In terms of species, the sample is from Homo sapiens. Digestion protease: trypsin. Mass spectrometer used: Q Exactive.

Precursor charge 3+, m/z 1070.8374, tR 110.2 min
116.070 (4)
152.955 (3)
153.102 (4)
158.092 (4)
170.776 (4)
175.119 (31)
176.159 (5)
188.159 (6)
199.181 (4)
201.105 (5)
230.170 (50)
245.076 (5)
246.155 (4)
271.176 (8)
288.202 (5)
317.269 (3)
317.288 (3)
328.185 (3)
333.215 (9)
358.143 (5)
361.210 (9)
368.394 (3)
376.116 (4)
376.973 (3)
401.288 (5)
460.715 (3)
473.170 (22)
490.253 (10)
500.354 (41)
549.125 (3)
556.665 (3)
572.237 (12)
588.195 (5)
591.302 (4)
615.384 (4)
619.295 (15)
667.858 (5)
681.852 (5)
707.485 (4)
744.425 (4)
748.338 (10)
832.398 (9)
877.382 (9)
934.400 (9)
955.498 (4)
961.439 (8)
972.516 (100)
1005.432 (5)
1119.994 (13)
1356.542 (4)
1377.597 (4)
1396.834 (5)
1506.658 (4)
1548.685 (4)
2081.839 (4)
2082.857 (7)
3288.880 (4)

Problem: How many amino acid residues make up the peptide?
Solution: It contains 24 residues.

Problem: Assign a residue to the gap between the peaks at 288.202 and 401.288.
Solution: A gap of 113.086 fits leucine or isoleucine (L/I), residue mass 113.084.

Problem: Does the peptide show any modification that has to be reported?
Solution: Yes, modified as follows: a TMT 6/10/11-plex tag on the N-terminus and a TMT 6/10/11-plex tag on K8.

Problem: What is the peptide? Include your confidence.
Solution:
1. [+229.1629]-MEEEEGAK[+229.1629]GEDEEMADPMEDVIIR 99%

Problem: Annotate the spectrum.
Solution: y1-NH3 (158.092), y1 (175.119), tag ion (230.170), internal ED (245.076), y2-NH3 (271.176), y2 (288.202), internal DVI (328.185), a1 (333.215), internal PME (358.143), b1 (361.210), internal MED (376.116), y3 (401.288), internal DPME (473.170), b2 (490.253), y4 (500.354), internal PMEDV (572.237), a3 (591.302), y5 (615.384), b3 (619.295), b8²⁺ (681.852), y6 (744.425), b4 (748.338), b11²⁺ (832.398), b5 (877.382), b6 (934.400), y8-NH3 (955.498), b13²⁺ (961.439), y8 (972.516), b7 (1005.432), b16²⁺ (1119.994)

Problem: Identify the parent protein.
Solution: RRP12-like protein (RRP12, Q5JTH9), residues 1165 to 1188.

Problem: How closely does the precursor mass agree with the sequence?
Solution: The theoretical value, m/z 1070.8346, yields a relative error of +2.6 ppm.